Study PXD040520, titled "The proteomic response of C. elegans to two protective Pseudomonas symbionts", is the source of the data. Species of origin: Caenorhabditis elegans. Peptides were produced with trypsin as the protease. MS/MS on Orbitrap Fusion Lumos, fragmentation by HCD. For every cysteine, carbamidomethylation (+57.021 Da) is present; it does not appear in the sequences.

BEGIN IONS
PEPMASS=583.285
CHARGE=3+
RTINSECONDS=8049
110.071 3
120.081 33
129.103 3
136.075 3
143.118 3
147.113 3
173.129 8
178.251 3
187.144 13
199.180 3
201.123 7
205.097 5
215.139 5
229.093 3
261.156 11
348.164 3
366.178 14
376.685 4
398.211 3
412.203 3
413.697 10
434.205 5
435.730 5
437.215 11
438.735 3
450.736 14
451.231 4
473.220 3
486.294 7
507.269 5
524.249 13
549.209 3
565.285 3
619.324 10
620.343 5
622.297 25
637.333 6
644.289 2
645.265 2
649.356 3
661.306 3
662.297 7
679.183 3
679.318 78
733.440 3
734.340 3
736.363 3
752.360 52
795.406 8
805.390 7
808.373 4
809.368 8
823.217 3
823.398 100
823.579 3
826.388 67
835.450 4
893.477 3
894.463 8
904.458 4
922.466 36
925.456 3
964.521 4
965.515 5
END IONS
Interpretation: DLHASLDAVFGGNW[Trp->Kynurenin]NK
Conf.: highly likely
PTMs: oxidation to kynurenine on W14 | Molecular formula: C77H114N22O25 | Calculated monoisotopic mass: 1746.8325 Da | Bond coverage: 12 of 15 | Observed mass: 1746.833 Da
Assigned peaks: b8 823.398, y6 679.318, y7 826.388, b7 752.360, b9 922.466, imm F 120.081, y5 622.297, b3 366.178, b5 524.249, b4 437.215, y2 261.156, y7 2+ 413.697, b6-H2O 619.324, a8 795.406, y7-NH3 809.368, b8-H2O 805.390, y6-NH3 662.297, a2 201.123, b6 637.333, int FG 205.097, y3-NH3 434.205, b7 2+ 376.685, y3 451.231, b9-H2O 904.458, y8 925.456, y1-H2O 129.103, int GGN 229.093, b3-H2O 348.164, b8 2+ 412.203, y1 147.113, imm H 110.071